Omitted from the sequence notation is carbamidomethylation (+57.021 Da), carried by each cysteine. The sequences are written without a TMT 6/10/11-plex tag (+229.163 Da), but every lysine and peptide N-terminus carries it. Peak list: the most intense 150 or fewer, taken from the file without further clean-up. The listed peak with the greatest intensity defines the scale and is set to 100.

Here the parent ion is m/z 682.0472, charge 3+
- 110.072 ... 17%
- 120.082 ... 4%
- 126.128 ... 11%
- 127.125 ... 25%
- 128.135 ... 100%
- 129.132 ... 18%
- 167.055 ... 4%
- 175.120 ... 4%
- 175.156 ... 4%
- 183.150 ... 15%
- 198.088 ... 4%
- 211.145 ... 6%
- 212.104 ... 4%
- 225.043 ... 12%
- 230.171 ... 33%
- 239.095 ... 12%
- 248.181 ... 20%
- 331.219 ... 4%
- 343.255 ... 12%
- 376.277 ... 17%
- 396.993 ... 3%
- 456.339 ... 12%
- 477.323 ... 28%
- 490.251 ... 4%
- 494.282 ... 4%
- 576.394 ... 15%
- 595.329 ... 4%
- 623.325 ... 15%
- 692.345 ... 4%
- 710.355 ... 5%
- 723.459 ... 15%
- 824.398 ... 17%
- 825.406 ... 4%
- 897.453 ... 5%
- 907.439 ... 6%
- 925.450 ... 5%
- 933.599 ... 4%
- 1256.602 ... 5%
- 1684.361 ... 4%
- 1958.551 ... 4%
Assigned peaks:
F immonium 120.08
tag reporter 126.13
tag reporter 127.13
tag reporter 128.14
tag reporter 129.13
int PL-28 183.15
int PL 211.15
tag ion 230.17
b1 331.22
y1 376.28
y2 477.32
b2 494.28
y3 576.39
a3 595.33
b3 623.33
b4-18 692.35
b4 710.36
y4 723.46
b5 824.40
b5 13C 825.41
a6 897.45
b6-18 907.44
b6 925.45
y6 933.60
Peptide matches:
1) TYESNTVSPLFVTK, very strong
Modifications: only the fixed ones
Molecular formula: C88[13C]8H152N18[15N]2O28
Matched intensity: 74%
Bond coverage: 11 of 13
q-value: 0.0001
Precursor neutral mass: 2043.120 Da

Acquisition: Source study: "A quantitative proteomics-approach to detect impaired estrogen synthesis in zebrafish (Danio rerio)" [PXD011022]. Sample source (organism): Danio rerio. Sample details: material: liver; time: 21 days exposure. Peptides were produced with trypsin as the protease. The measurements were made on Q Exactive.